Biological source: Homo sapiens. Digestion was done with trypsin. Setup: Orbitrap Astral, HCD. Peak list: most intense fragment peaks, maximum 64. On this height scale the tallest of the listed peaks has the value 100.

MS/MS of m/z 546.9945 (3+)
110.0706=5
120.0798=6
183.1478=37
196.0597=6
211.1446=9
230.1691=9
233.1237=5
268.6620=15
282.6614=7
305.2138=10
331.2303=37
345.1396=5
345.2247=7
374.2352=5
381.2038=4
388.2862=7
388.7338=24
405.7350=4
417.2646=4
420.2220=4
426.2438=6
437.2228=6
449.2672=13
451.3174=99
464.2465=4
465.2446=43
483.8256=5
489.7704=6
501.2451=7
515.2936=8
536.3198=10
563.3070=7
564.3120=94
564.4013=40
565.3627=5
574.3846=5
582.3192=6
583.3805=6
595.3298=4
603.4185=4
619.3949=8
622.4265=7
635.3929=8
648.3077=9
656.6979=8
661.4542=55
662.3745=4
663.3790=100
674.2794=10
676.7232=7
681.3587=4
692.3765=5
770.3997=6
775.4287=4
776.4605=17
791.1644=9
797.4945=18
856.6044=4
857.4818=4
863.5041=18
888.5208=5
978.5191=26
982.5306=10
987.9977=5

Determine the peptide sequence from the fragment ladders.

Precursor: m/z 546.9945; charge: 3+; neutral mass: 1637.962 Da.

y-ion series, C-terminus onward, starting at 19.018 (water plus a proton):
y1 451.3174: +432.2996 = K(+304.21)
y2 564.4013: +113.0839 = L/I
y3 661.4542: +97.0529 = P
Last y ion to MH+: 977.51 = a gap, not read here

The b ladder begins at 1.007 (a proton) and is read from the N-terminus:
b1 465.2446: +464.2373 = C(+57.02) with the terminal +304.21
b2 564.3120: +99.0674 = V
b3 663.3790: +99.0670 = V
b4 776.4605: +113.0815 = L/I
b6 978.5191: +202.0586 = maybe A + M, or D + S; order not shown
Step from the final b ion to the whole peptide (MH+ - H2O): 642.44 = a gap, not read here

These singly charged ions give only part of the sequence: [TMTpro]-C[Carbamidomethyl]VVL[202.0586 Da]PLK[TMTpro]. Mass does not tell L from I, so L stands for either.

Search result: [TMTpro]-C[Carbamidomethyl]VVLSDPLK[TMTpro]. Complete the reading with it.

The gap of 202.0586 is SD, calculated 202.059.
Calculated mass 1637.967 Da; observed 1637.962 Da.

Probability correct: 99%
Identified fragments:
183.15 → int PL-CO
211.14 → int PL
305.21 → cleaved tag
331.23 → y3++
451.32 → y1
465.24 → b1
536.32 → a2
564.31 → b2
564.40 → y2
661.45 → y3
663.38 → b3
776.46 → b4
978.52 → b6